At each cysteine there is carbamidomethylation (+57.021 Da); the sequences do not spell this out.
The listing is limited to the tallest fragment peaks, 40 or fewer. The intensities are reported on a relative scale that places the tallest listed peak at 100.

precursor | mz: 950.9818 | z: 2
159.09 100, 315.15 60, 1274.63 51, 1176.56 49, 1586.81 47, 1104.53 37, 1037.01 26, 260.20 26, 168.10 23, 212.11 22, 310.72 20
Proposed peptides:
* WQAAAVVAHGEAGYTEIK [60%]
Marked peaks:
Imm-W 159.09
y2 260.20
b2 315.15
y10 1104.53
y12 1274.63
y16 1586.81

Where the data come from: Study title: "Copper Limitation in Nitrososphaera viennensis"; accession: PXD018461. Taxon: Nitrososphaera viennensis EN76. Experimental condition: strain: EN76; material: cells; treatment: copper limitation (TETA chelator); time: 13 days; extract: TRIzol protein extract. Proteins were subjected to digestion with trypsin. Spectra were acquired on Q Exactive Plus. Note that fragments of known charge are reported as if singly charged.